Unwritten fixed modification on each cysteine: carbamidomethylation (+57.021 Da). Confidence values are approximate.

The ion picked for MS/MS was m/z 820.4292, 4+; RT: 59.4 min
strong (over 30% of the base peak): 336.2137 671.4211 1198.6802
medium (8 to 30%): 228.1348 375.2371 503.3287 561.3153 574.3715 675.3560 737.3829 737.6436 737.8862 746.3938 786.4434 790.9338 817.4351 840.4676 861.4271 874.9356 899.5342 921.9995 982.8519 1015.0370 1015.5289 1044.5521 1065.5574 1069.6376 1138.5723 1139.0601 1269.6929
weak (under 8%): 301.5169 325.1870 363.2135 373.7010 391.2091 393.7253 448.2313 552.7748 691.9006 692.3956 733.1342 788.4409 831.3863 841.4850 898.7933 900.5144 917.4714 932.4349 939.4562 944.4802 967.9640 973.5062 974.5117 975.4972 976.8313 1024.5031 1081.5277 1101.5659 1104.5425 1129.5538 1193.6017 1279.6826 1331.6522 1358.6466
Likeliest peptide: no peptide assigned
Measured neutral mass: 3277.688 Da

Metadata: The sample is from Streptomyces peucetius subsp. caesius. Enzyme used for proteolysis: trypsin. Acquired on Q Exactive HF with HCD.